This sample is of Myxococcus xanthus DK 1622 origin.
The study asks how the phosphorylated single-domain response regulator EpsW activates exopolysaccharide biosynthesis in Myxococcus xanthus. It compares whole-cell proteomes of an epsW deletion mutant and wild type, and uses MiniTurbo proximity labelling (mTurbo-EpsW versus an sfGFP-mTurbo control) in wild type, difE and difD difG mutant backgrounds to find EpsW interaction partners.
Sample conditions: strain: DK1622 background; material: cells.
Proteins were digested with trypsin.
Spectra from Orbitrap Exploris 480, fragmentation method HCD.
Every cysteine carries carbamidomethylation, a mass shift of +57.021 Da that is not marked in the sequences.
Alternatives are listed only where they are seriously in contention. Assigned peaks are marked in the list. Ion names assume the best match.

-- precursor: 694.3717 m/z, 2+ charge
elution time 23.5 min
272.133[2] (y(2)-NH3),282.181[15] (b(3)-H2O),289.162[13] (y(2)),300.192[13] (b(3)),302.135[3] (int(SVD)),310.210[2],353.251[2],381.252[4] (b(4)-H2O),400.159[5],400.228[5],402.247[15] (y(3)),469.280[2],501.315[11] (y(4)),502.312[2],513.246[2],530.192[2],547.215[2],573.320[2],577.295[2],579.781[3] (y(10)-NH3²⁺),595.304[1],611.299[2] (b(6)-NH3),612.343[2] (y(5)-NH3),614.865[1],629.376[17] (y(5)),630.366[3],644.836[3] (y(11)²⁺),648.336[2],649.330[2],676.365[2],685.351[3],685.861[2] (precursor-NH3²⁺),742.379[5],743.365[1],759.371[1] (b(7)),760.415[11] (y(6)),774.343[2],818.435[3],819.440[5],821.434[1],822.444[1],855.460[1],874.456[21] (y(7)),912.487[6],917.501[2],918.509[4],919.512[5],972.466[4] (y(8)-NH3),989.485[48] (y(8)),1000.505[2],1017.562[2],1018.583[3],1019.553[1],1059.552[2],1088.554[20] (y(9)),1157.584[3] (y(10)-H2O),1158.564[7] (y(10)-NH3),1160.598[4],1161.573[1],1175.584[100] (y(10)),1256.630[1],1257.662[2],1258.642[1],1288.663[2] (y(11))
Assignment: VISVDNMQVINR
How sure: secure
Modified residues: none | Formula: C58H102N18O19S | Mass error: -0.1 ppm | Explained intensity: 77% | Bond coverage: 10 of 11 | Measured neutral mass: 1386.729 Da